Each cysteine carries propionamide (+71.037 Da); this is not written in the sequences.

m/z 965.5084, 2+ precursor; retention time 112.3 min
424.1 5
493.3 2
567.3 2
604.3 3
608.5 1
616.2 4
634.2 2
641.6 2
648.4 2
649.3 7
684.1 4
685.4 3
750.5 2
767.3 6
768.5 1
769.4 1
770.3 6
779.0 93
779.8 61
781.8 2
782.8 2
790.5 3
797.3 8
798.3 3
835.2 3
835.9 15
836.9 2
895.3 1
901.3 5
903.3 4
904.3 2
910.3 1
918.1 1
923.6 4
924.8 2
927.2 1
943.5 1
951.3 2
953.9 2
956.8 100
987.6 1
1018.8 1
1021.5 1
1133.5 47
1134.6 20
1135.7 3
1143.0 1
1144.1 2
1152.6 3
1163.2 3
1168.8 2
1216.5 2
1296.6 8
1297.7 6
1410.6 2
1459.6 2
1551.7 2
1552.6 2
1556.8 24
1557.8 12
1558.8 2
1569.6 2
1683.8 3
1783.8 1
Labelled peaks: 604.3 y(5) | 767.3 y(6) | 923.6 y(8) | 1133.5 y(10) | 1296.6 y(11) | 1459.6 y(12) | 1556.8 y(13) | 779.0 y(13)^2 | 835.9 y(14)^2 | 634.2 b(5) | 797.3 b(6) | 1569.6 b(13) | 750.5 y(6)-NH3 | 616.2 b(5)-H2O | 956.8 prec-H2O^2 | 768.5 y(6) 13C | 798.3 b(6) 13C | 924.8 y(8) 13C | 1134.6 y(10) 13C | 1297.7 y(11) 13C | 1557.8 y(13) 13C
Proposed peptide: EMIPYYPLGVYKDITK
Probability: 0.99
Modifications: none
Calculated mass: 1928.9958 Da
Mass error: +3.4 ppm
Share of listed intensity explained: 70%
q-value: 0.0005
From protein: 2-oxoglutarate oxidoreductase (CPZ25_019425, A0A4V1GMI4)
Protein positions: 231-246
Species: Eubacterium maltosivorans

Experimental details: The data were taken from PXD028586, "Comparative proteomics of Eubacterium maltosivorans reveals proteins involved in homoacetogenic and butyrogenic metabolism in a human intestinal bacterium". The sample was sourced from Eubacterium maltosivorans. Conditions of this sample: material: cells; time: late exponential phase. The sample was digested using trypsin. Tandem mass spectra were obtained on LTQ Orbitrap by means of CID fragmentation. Low-resolution MS/MS; allow 0.5 m/z on fragment masses.